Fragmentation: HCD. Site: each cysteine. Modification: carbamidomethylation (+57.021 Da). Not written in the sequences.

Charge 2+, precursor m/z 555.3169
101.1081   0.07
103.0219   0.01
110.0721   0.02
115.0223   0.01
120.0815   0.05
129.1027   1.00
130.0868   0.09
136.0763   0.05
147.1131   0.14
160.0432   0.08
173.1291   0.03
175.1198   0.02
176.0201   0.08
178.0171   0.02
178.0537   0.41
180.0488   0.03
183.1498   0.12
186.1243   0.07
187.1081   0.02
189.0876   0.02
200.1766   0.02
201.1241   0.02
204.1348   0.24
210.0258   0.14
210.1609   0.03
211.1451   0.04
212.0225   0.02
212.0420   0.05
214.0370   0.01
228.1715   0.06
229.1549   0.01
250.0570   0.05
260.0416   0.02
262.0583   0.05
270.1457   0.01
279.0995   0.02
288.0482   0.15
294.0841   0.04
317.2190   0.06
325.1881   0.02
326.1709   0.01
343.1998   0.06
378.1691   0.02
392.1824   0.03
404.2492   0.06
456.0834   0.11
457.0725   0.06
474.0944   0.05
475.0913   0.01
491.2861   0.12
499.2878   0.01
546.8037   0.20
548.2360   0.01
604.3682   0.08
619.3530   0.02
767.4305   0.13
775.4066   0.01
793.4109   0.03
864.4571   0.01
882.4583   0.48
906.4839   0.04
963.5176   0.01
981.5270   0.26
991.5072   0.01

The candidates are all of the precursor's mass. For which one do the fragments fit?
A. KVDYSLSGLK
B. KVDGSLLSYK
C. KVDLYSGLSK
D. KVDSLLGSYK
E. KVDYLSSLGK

E, KVDYLSSLGK. Matched b and y ion counts: 11 for A, 7 for B, 10 for C, 7 for D and 13 for E.

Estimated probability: 99%
Fragment matches: a(1) = 101.1081, y(1)-H2O = 129.1027, y(1)-NH3 = 130.0868, imm(Y) = 136.0763, y(1) = 147.1131, LS-CO internal = 173.1291, y(2)-H2O = 186.1243, y(2)-NH3 = 187.1081, a(2) = 200.1766, LS internal = 201.1241, y(2) = 204.1348, b(2)-H2O = 210.1609, b(2)-NH3 = 211.1451, b(2) = 228.1715, DY internal = 279.0995, y(3) = 317.2190, b(3)-H2O = 325.1881, b(3)-NH3 = 326.1709, b(3) = 343.1998, VDY internal = 378.1691, DYL internal = 392.1824, y(4) = 404.2492, y(5) = 491.2861, prec-NH3++ = 546.8037, y(6) = 604.3682, y(7) = 767.4305, b(7)-H2O = 775.4066, b(7) = 793.4109, y(8) = 882.4583, b(9) = 963.5176, y(9) = 981.5270